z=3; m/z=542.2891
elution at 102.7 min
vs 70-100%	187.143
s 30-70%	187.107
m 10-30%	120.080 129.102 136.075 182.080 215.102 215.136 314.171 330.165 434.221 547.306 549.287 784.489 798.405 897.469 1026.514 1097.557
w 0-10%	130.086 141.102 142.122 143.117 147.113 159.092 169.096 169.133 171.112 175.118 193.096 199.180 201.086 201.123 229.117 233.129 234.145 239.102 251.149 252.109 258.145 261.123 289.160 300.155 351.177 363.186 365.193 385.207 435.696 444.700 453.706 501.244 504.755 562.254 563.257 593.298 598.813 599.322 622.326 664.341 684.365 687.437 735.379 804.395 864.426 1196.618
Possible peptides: {"TIDVVAEVNHLASEK": "99%"}
Mods: none | Bond coverage: 12 of 14 | Neutral mass: 1623.845 Da
Explained peaks:
ion	m/z
y1-H2O	129.102
y1-NH3	130.086
VA-CO internal	143.117
y1	147.113
VA internal	171.112
DV-CO internal	187.107
a2	187.143
AE internal	201.086
ID-CO internal	201.123
DV internal	215.102
b2	215.136
ID internal	229.117
HL internal	251.149
NH internal	252.109
y2-H2O	258.145
VAE internal	300.155
DVV internal	314.171
b3	330.165
VNH internal	351.177
y3	363.186
NHL internal	365.193
DVVA internal	385.207
y4	434.221
y9-H2O 2+	504.755
y5	547.306
y10 2+	549.287
y11 2+	598.813
y6	684.365
y7	798.405
y8	897.469
y9	1026.514
y10	1097.557
y11	1196.618

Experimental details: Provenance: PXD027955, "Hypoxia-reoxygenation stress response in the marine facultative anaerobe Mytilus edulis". Source species: Mytilus edulis. The digest was prepared with trypsin. MS instrument: Q Exactive.